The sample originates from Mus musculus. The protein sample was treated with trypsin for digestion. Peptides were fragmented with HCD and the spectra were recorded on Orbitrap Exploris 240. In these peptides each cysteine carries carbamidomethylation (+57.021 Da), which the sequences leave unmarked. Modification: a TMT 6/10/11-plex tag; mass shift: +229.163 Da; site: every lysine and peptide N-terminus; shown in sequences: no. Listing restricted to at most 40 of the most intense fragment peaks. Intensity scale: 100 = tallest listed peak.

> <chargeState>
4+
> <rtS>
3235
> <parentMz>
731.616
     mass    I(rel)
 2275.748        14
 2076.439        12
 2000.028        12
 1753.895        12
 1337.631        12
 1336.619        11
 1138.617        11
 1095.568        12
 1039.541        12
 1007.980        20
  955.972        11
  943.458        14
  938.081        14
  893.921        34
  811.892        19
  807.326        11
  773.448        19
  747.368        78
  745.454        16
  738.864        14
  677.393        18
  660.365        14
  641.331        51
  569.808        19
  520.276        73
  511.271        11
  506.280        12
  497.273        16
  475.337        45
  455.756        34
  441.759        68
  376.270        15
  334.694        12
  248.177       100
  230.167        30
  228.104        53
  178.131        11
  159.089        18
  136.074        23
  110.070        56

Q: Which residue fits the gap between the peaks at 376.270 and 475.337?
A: That is a gap of 99.067, so it matches valine (V) (residue mass 99.068).

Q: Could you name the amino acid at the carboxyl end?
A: K = lysine.

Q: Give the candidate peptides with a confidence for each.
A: LTESLHEVYEPDWYGREDVK
Reliability: almost certain, 99%
Close rivals: nothing close

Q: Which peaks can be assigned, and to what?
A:
y10^2 747.37
b7^2 520.28
imm(H) 110.07
y8^2 641.33
y2 475.34
b6^2 455.76
tag ion 230.17
imm(Y) 136.07
b5 773.45
b8^2 569.81
y11^2 811.89
imm(W) 159.09
a5 745.45
y1 376.27
y10-17^2 738.86
b4 660.37
b7 1039.54
b8 1138.62
b7-18^2 511.27

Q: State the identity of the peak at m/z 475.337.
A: The signal at m/z 475.337 corresponds to y2, namely the last 2 residues (VK), charge 1+.

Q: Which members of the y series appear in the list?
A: y1, y2, y8, y10 and y11.

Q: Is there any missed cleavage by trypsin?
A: The chain stayed uncut after R16, which makes 1.